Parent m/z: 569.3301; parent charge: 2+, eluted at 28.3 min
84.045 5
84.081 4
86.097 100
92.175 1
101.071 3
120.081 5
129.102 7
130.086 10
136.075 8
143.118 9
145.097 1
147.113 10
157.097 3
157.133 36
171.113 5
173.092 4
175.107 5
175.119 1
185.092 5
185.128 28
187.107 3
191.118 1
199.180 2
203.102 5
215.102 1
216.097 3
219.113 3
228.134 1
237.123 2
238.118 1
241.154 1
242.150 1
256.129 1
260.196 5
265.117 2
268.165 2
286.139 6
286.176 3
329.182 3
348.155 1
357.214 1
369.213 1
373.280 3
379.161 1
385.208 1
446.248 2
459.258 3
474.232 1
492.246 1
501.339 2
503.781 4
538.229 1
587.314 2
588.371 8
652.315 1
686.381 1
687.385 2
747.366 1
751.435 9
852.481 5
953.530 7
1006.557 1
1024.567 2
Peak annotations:
ion	m/z
y1	147.113
y2	260.196
y3	373.280
y4	501.339
y5	588.371
y6	751.435
y7	852.481
y8	953.530
y9	1024.567
b2	185.128
b3	286.176
y1-H2O	129.102
y1-NH3	130.086
y9-H2O	1006.557
y9-H2O^2	503.781
b3-H2O	268.165
b4-H2O	369.213
b7-H2O	747.366
a2	157.133
internal-AT-CO	145.097
internal-AT	173.092
internal-TT-CO	175.107
internal-TT-H2O	185.092
internal-TT	203.102
internal-SQ	216.097
internal-TY-CO	237.123
internal-QL	242.150
internal-TY	265.117
internal-SQL	329.182
internal-YSQ	379.161
internal-YSQL	492.246
imm. Q-NH3	84.045
imm. K-NH3	84.081
imm. L/I	86.097
imm. Q	101.071
imm. Y	136.075
Candidate: IATTYSQLLK
Confidence: confident
Runners-up: n/a
Calculated mass: 1136.6441 Da
Precursor mass error: +1.3 ppm
Share of listed intensity explained: 83%
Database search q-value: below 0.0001
Taxon: Aliivibrio salmonicida
Observed mass: 1136.646 Da
Order not shown by the fragments: none

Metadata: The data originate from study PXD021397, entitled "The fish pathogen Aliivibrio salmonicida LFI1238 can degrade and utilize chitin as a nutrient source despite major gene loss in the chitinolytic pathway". The sample was obtained from Aliivibrio salmonicida LFI1238. Cultures in minimal medium with 1% beta-chitin harvested at mid-exponential phase; supernatant, pellet and chitin-bound fractions; BugBuster lysis, TCA precipitation, short SDS-gel cleanup, in-gel trypsin digestion, C18 ZipTip; label-free LC-MS/MS on Q Exactive. The sample: strain: LFI1238; medium: minimal medium with 1% beta-chitin as sole carbon source; time: mid-exponential phase. Digestion: trypsin. Fragmentation was carried out by HCD, with Q Exactive as the instrument.